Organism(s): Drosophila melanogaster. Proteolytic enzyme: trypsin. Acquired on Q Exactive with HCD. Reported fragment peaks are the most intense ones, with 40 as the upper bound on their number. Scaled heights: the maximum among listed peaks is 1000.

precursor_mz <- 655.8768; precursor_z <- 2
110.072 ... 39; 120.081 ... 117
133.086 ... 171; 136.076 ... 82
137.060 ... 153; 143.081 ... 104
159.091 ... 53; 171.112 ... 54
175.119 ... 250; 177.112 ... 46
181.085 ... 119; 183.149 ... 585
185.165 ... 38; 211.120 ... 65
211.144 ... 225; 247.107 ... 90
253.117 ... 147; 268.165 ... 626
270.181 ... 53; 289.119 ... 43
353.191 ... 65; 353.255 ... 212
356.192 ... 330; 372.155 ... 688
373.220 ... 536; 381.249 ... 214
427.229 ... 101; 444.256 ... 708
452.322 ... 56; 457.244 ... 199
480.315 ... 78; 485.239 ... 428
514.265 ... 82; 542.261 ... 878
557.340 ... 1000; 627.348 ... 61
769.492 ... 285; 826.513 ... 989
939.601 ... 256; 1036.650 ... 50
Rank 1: (pyro)-QYPLGLVLAPTR - 99%
Error: -0.3 ppm | Matched intensity: 86% | Bond coverage: 8 of 11 | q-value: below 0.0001 | Residues whose order the peaks leave open: Q1-Y2, L6-V7, P10-T11
Peak labels: 557.340 y5, 826.513 y8, 542.261 b5, 444.256 y4, 372.155 b3, 268.165 internal PLG, 183.149 internal PL-CO, 373.220 y3, 485.239 b4, 356.192 y3-NH3, 769.492 y7, 939.601 y9, 175.119 y1, 211.144 internal PL, 381.249 internal PLGL, 457.244 a4, 427.229 y4-NH3, 247.107 a2, 136.076 imm. Y, 514.265 a5, 480.315 internal PLGLV, 171.112 internal LG, 270.181 internal GLV, 1036.650 y10